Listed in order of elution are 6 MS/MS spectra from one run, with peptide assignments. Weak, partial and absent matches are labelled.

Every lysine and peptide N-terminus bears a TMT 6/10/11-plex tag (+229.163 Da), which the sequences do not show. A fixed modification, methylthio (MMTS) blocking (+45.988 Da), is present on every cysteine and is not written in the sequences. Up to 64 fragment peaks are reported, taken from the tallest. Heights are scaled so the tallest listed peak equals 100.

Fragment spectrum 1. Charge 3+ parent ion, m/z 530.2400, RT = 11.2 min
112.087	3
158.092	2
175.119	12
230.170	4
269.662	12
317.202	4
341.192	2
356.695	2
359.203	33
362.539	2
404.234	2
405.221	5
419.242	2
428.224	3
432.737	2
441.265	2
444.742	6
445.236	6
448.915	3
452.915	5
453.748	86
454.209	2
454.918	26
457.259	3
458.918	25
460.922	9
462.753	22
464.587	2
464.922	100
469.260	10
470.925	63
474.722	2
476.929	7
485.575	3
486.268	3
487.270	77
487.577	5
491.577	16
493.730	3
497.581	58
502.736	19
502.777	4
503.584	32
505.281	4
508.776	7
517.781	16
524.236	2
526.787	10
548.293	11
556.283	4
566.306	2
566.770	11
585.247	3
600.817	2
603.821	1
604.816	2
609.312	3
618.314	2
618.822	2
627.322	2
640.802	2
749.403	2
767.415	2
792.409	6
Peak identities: y8-H3PO4(2+) at 453.748, b3-H3PO4 at 487.270, prec-H3PO4(3+) at 497.581, y3 at 359.203, y8(2+) at 502.736, y1 at 175.119, b8-H3PO4(2+) at 566.770, y7-H3PO4(2+) at 405.221, y5-H3PO4 at 556.283, tag ion at 230.170, b1 at 317.202, y4-H3PO4 at 428.224, b3 at 585.247, imm. R-NH3 at 112.087, y8-H2O(2+) at 493.730, y3-H2O at 341.192, b2 at 404.234, b6-H3PO4(2+) at 419.242, y1-NH3 at 158.092, y7(2+) at 454.209, y6-H3PO4(2+) at 356.695, prec-H2O(3+) at 524.236
Proposed peptides:
1) SST(+79.97)PPRQS(+79.97)PSR: 85%
2) SST(+79.97)PPRQSPS(+79.97)R: 10%
Same sequence; the site is what is uncertain.
Monoisotopic mass: 1587.7010 Da; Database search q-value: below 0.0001; Species: Mus musculus

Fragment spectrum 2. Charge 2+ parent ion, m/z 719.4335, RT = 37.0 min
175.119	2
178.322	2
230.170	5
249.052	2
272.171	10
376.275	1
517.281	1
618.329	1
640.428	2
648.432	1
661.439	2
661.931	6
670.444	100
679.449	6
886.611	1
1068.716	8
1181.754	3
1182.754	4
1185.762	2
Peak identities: prec-H3PO4(2+) at 670.444, y2 at 272.171, b6-H3PO4 at 1068.716, tag ion at 230.170, y1 at 175.119, b4 at 886.611
Proposed peptides:
1) VKTVIS(+79.97)PR: 90%
Monoisotopic mass: 1436.8522 Da; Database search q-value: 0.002; Species: Mus musculus

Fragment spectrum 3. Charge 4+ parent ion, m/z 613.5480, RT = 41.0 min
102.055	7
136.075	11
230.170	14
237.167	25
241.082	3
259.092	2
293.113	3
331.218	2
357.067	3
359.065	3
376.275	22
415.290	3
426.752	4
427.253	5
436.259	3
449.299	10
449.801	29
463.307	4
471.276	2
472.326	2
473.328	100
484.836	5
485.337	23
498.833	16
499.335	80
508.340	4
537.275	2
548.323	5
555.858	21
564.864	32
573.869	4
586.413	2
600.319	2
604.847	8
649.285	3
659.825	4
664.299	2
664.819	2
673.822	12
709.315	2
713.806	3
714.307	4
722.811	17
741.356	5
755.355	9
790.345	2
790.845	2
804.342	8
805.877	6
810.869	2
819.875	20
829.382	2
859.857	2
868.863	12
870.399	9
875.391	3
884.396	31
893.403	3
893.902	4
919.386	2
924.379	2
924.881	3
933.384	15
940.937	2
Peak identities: y2 at 473.328, b14-H3PO4(2+) at 884.396, y2(2+) at 237.167, y1 at 376.275, b13-H3PO4(2+) at 819.875, b11(2+) at 722.811, b14(2+) at 933.384, tag ion at 230.170, b11-H3PO4(2+) at 673.822, b13(2+) at 868.863, imm. Y at 136.075, b12-H3PO4(2+) at 755.355, b12(2+) at 804.342, imm. E at 102.055, b11-H2O(2+) M+1 at 714.307, EE-H2O internal at 241.082, b10-H2O(2+) at 649.285, b11-H2O(2+) at 713.806, b14-H2O(2+) M+1 at 924.881, EY internal at 293.113, b14-H2O(2+) at 924.379, EE internal at 259.092, b15-H3PO4(2+) at 940.937, b4-H3PO4 at 600.319, b13-H2O(2+) at 859.857, b8-H3PO4(2+) at 537.275, y3 at 586.413, b3-H3PO4 at 471.276, b1 at 331.218
Proposed peptides:
1) TAS(+79.97)ETRSEGSEYEEIPK: 65%
2) TASETRS(+79.97)EGSEYEEIPK: 15%
3) TASET(+79.97)RSEGSEYEEIPK: 10%
Same sequence; the site is what is uncertain.
Species: Mus musculus

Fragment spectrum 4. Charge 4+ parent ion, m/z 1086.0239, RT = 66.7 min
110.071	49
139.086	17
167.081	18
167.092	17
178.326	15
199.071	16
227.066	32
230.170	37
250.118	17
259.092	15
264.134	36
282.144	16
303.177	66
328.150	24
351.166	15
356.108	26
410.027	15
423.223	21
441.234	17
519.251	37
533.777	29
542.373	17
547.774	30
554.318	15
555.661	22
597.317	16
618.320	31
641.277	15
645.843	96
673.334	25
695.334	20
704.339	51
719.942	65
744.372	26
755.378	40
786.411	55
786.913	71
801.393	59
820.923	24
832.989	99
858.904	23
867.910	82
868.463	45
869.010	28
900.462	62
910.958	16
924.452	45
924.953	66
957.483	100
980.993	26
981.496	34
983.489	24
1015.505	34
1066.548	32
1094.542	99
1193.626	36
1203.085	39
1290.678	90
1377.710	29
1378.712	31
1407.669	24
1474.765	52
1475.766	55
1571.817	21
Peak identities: b8 at 957.483, b9 at 1094.542, y12(2+) at 645.843, y12 at 1290.678, b15(2+) at 867.910, y15(2+) M+1 at 786.913, b16(2+) M+1 at 924.953, y3 at 303.177, b7 at 900.462, b6 at 801.393, y14 M+1 at 1475.766, y15(2+) at 786.411, y14 at 1474.765, b12(2+) at 704.339, imm. H at 110.071, b16(2+) at 924.452, y8 at 868.463, y7 at 755.378, b21(2+) at 1203.085, y5 at 519.251, tag ion at 230.170, PPS-H2O internal at 264.134, y11 at 1193.626, b17(2+) M+1 at 981.496, b18-H2O(2+) at 1015.505, a9 at 1066.548, y6 at 618.320, y13 M+1 at 1378.712, b9(2+) at 547.774, y13 at 1377.710, b5 at 744.372, b17(2+) at 980.993, b4 at 673.334, b12 at 1407.669, y16-H3PO4(2+) at 820.923, EPT internal at 328.150, y9 at 983.489, b15-H2O(2+) at 858.904, PPLD internal at 423.223, y15 at 1571.817, b12-H2O(2+) at 695.334, PTEI internal at 441.234, PPS internal at 282.144, y11(2+) at 597.317, PSEPTE internal at 641.277, PTEIL internal at 554.318
Proposed peptides:
1) AENEAGVGHPSEPTEILSIEDPTS(+79.97)PPSPPLDLHVTDAGR: 98%
Monoisotopic mass: 4340.0689 Da; Species: Mus musculus

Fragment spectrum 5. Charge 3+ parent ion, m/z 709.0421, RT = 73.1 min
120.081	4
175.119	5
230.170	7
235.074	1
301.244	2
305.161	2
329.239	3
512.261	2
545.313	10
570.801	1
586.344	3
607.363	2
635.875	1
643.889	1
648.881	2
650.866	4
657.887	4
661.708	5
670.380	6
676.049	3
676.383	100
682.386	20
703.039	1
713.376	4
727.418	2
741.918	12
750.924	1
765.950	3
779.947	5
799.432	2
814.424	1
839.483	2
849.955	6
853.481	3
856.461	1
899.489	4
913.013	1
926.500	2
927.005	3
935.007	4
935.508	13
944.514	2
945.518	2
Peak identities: prec-H3PO4(3+) at 676.383, y10-H3PO4(2+) at 741.918, b3 at 545.313, tag ion at 230.170, y12-H3PO4(2+) at 849.955, y1 at 175.119, b10-H3PO4(2+) at 779.947, y5 at 713.376, b8-H3PO4(2+) at 657.887, imm. F at 120.081, y8(2+) at 650.866, b11-H3PO4(2+) at 853.481, b1 at 329.239, y7(2+) at 586.344, a1 at 301.244, b7-H3PO4(2+) at 607.363, b5-H3PO4 at 727.418, y11-H3PO4(2+) at 799.432, y2-NH3 at 305.161, y6 at 814.424, prec-H2O(3+) at 703.039, b6-H3PO4 at 856.461
Proposed peptides:
1) VTDLS(+79.97)EKTPFFFR: 99%
Monoisotopic mass: 2124.1062 Da; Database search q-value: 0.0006; Species: Mus musculus

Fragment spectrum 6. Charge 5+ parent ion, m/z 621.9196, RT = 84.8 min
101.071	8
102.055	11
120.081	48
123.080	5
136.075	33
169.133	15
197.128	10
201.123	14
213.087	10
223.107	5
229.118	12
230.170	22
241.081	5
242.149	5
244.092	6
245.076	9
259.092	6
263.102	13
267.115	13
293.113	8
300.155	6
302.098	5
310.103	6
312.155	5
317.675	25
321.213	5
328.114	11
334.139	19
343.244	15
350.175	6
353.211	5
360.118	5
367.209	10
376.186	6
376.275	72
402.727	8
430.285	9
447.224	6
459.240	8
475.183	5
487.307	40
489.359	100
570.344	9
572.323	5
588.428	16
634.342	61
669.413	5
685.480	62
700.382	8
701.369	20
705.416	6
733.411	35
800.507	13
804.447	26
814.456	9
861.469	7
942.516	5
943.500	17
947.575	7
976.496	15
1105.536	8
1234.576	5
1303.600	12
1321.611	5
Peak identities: y2 at 489.359, y1 at 376.275, y4 at 685.480, b4 at 634.342, imm. F at 120.081, b3 at 487.307, b5 at 733.411, imm. Y at 136.075, b6 at 804.447, tag ion at 230.170, FAD internal at 334.139, y3 at 588.428, y4(2+) at 343.244, PV-CO internal at 169.133, b8 at 976.496, EV-CO internal at 201.123, y5 at 800.507, FD internal at 263.102, b11-H2O at 1303.600, EV internal at 229.118, imm. E at 102.055, PV internal at 197.128, DP internal at 213.087, DE internal at 245.076, b4-CH4SO at 570.344, b2 at 430.285, YE internal at 293.113, b9 at 1105.536, b7 at 861.469, y6 at 947.575, ADL internal at 300.155, EVF internal at 376.186, EE internal at 259.092, a5 at 705.416, EVFA internal at 447.224, AGD internal at 244.092, b5-CH4SO at 669.413, b11 at 1321.611, GDE internal at 302.098, DPV internal at 312.155, b10 at 1234.576, EE-H2O internal at 241.081
Proposed peptides:
1) TVGM(+15.99)VAGDEESYEVFADLFDPVIK: 99%
Monoisotopic mass: 3104.5670 Da; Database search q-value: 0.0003; Species: Mus musculus

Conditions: Organism: Mus musculus. Sample conditions: strain: C57BL/6J; material: quadriceps muscle; extract: TiO2 phosphopeptide enrichment (acetyl-lysine flow-through); sex: female; mixed groups: young, aged, aged + Corylin, pooled reference. Digestion enzyme: trypsin. Acquisition was done on Orbitrap Fusion Lumos.